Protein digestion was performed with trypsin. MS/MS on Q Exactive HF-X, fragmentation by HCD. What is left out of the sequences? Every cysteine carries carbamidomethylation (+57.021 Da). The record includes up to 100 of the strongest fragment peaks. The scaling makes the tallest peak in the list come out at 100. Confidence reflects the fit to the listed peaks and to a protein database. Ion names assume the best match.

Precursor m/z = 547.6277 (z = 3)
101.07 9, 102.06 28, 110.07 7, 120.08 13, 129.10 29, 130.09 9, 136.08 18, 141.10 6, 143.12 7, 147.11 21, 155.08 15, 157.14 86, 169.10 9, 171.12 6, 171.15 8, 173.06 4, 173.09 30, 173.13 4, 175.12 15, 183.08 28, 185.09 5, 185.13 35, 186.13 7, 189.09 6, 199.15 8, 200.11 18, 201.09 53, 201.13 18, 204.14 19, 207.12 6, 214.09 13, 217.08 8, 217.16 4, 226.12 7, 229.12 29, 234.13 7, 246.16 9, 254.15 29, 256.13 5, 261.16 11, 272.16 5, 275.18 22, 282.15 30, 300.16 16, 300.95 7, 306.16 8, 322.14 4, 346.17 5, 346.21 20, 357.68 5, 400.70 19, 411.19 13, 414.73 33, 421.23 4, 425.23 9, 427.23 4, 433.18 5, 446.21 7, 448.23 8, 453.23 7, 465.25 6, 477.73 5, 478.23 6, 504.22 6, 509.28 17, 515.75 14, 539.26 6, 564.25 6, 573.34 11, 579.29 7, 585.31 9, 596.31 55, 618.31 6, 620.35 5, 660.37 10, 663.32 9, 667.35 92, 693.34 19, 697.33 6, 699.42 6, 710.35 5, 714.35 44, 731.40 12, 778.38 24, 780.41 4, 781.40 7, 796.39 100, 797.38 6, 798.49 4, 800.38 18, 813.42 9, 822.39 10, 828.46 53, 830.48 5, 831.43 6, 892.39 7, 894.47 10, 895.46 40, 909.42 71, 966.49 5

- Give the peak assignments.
  101.07 Q immonium, 102.06 E immonium, 120.08 b2-H2O++, 129.10 y1-H2O, 130.09 y1-NH3, 147.11 y1, 256.13 internal-PAS, 357.68 b6++, 414.73 y8++, 427.23 internal-PTVE, 573.34 y5, 585.31 b5, 660.37 y6, 697.33 b6-NH3, 714.35 b6, 731.40 y7, 796.39 b7-NH3, 813.42 b7, 828.46 y8

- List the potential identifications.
  KQAEQEVPASPTVEK
Estimated probability: 0.99